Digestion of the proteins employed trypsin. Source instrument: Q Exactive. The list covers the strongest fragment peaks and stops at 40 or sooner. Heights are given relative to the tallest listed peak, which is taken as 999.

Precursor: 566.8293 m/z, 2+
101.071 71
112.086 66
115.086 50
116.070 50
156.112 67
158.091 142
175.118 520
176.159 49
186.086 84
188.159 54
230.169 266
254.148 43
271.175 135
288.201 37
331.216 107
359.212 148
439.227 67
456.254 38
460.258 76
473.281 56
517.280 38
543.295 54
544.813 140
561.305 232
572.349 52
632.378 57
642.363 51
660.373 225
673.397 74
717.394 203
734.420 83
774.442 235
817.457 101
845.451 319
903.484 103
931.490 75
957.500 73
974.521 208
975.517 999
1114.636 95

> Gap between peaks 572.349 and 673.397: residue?
The gap comes to 101.048. The residue that fits is threonine (T), residue mass 101.048.

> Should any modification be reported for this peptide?
Yes, the peptide has a TMT 6/10/11-plex tag on the N-terminus.

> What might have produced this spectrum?
1) (tmt)-ETTVGQLR (99%)

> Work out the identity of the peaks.
175.118: y(1) +R
288.201: y(2) +L
473.281: y(4) +GQ
572.349: y(5) +V
673.397: y(6) +T
774.442: y(7) +T
359.212: b(1) +(tmt)-E
460.258: b(2) +T
561.305: b(3) +T
660.373: b(4) +V
717.394: b(5) +G
845.451: b(6) +Q
158.091: y(1)-NH3
271.175: y(2)-NH3
456.254: y(4)-NH3
543.295: b(3)-H2O
642.363: b(4)-H2O
331.216: a(1)
632.378: a(4)
817.457: a(6)
186.086: GQ internal
101.071: imm Q
112.086: imm R-NH3
230.169: tag ion

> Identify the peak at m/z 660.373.
m/z 660.373 is identified as b(4), representing the first 4 residues (ETTV), charge 1+.